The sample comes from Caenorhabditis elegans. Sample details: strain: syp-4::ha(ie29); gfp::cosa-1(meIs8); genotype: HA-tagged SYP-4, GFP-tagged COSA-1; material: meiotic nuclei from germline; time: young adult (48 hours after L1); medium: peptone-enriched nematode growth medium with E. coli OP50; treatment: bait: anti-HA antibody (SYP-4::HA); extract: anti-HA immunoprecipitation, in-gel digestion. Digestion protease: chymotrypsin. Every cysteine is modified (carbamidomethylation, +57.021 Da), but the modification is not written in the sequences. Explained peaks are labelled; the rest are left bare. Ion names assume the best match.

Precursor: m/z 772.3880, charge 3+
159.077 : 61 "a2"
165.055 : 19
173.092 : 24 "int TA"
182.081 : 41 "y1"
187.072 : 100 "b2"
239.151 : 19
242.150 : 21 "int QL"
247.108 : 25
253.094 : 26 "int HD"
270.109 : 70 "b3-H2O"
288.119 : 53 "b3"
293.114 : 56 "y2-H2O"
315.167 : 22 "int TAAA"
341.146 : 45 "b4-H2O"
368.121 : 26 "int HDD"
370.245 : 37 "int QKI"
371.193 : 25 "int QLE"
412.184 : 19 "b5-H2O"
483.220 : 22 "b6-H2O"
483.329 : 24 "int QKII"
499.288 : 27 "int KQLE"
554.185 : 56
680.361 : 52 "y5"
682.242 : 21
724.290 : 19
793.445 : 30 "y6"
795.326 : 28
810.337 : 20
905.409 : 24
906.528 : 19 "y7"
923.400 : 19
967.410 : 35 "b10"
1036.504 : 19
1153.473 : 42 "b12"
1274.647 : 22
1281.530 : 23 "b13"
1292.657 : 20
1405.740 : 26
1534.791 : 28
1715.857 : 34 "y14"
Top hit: GETAAAVHDDADQKIIKQLEY
ID confidence: secure, 99%
Alternative assignments: none
Theoretical neutral mass: 2314.1441 Da
Precursor error: -0.8 ppm
Explained intensity: 72%
Backbone bonds with an ion: 10 of 20
From protein: Lupus La protein (ssb-1, O01806)
Position in protein: 2-22